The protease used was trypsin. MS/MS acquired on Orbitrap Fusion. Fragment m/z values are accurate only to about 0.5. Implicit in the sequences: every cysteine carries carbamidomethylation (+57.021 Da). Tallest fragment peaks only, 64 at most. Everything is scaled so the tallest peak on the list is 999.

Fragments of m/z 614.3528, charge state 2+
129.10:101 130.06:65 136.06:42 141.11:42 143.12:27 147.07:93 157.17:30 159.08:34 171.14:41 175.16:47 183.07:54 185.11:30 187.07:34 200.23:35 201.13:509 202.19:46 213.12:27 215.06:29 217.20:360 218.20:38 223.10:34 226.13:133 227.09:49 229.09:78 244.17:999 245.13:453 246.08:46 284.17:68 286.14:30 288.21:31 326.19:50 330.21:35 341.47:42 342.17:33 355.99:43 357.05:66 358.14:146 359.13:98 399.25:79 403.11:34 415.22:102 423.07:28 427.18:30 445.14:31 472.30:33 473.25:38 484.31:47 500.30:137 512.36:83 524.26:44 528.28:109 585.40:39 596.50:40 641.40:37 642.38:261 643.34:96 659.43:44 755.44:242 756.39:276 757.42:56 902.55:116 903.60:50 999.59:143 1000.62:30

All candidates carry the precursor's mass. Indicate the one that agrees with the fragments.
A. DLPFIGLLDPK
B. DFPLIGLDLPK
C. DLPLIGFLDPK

A

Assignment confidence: confident
Peak assignments: y1-H2O (129.10), y1 (147.07), a2 (201.13), y2-H2O (226.13), b2 (229.09), y2 (244.17), b3 (326.19), y3-NH3 (342.17), a4 (445.14), y4 (472.30), b4 (473.25), y9^2 (500.30), y5 (585.40), y6 (642.38), b6 (643.34), y7 (755.44), b7 (756.39), b7 M+1 (757.42), y8 (902.55), y8 M+1 (903.60), y9 (999.59), y9 M+1 (1000.62)